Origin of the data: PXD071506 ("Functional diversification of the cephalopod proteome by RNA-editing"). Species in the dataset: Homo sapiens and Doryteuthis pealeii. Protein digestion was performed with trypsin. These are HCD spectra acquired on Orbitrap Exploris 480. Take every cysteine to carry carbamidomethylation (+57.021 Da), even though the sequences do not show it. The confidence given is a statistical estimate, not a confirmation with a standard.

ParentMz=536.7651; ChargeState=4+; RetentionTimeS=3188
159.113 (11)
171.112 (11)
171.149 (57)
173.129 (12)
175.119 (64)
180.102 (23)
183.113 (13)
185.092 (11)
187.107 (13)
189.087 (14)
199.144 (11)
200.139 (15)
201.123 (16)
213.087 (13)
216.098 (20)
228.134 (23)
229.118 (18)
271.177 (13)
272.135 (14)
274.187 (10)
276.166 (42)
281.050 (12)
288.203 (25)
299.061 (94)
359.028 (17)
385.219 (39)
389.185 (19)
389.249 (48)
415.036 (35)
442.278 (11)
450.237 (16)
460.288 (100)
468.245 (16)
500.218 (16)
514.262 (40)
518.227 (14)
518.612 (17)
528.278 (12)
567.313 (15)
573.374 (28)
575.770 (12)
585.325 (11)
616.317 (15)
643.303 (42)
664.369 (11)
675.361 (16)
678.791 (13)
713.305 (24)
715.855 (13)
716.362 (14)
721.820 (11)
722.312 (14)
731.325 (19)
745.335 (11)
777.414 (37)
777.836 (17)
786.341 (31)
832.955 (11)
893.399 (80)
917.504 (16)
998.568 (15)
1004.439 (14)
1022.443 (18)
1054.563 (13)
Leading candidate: RDLEEATM(+15.99)QHESQIATLR
Estimated probability: 0.99
Theoretical neutral mass: 2143.0328 Da
Matched peaks:
175.12  y1
271.18  y2-NH3
272.14  b2
288.20  y2
385.22  b3
389.25  y3
442.28  y4-H2O
460.29  y4
514.26  b4
573.37  y5
643.30  b5
678.79  b11++
713.31  b12-H2O++
715.86  y12++
716.36  y12++ isotope
722.31  b12++
786.34  b13++
917.50  y8
1054.56  y9